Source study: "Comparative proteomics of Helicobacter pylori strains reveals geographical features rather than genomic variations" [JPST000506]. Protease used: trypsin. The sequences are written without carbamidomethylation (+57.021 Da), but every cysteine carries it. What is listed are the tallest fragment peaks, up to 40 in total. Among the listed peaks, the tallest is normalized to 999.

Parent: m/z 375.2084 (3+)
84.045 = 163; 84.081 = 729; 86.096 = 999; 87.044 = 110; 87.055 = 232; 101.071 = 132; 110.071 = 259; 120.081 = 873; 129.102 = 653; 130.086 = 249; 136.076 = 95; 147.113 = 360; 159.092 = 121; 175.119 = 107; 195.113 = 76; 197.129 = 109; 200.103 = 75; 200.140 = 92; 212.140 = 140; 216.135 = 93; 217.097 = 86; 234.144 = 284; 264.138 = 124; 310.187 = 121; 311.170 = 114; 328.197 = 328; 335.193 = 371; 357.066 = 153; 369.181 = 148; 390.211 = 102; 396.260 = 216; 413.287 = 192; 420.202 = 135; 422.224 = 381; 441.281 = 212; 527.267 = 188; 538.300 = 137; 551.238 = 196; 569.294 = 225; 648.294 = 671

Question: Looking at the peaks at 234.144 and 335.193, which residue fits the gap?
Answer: For a gap of 101.049, the match is threonine (T), with residue mass 101.048.

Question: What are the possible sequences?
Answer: KAQINFSTSK, very strong

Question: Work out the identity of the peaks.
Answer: 147.113 is y(1); 234.144 is y(2); 335.193 is y(3); 422.224 is y(4); 569.294 is y(5); 200.140 is b(2); 328.197 is b(3); 441.281 is b(4); 129.102 is y(1)-H2O; 130.086 is y(1)-NH3; 216.135 is y(2)-H2O; 159.092 is y(3)-H2O^2; 310.187 is b(3)-H2O; 311.170 is b(3)-NH3; 212.140 is b(4)-H2O^2; 538.300 is b(5)-NH3; 413.287 is a(4); 200.103 is AQ internal; 84.045 is imm(Q-NH3); 84.081 is imm(K-NH3); 86.096 is imm(L/I); 87.055 is imm(N); 101.071 is imm(Q); 120.081 is imm(F)